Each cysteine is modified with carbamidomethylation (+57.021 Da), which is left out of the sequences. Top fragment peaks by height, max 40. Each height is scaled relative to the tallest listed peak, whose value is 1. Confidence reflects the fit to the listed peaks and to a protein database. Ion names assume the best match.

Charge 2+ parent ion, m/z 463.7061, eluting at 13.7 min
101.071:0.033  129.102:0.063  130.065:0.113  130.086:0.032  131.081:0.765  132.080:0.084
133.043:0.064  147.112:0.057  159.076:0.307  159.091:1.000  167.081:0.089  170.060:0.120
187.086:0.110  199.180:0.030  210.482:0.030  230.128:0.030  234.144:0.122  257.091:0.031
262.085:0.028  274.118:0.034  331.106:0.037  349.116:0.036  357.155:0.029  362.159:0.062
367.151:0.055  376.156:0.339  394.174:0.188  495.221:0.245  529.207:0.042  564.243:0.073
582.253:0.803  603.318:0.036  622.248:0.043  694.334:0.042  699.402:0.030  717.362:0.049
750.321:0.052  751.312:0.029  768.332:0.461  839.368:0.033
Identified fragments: 159.091: imm(W) | 582.253: y5 | 131.081: a2 | 768.332: y6 | 376.156: y6-NH3++ | 159.076: b2 | 495.221: y4 | 394.174: y3 | 234.144: y2 | 564.243: y5-H2O | 133.043: imm(C(cam)) | 129.102: y1-H2O | 147.112: y1 | 750.321: y6-H2O | 331.106: internal-STC-H2O | 349.116: internal-STC | 274.118: internal-WS | 839.368: y7 | 130.086: y1-NH3 | 751.312: y6-NH3 | 262.085: internal-TC
Putative IDs:
#1 SAWSTCSK (prob. 99%)
Mods: only the fixed ones; Molecular formula: C38H59N11O14S; Precursor mass error: +1.4 ppm; Share of listed intensity explained: 82%; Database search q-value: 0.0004; Measured neutral mass: 925.398 Da; Termini: one end was not made by the enzyme; Residues the ladder does not order: none

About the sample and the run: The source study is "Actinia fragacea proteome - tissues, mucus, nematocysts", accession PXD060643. Sample species: Actinia fragacea. Sample conditions: material: nematocysts; extract: SDT buffer protein extract, trypsin digest. Digested with trypsin. Acquisition was done on Q Exactive HF.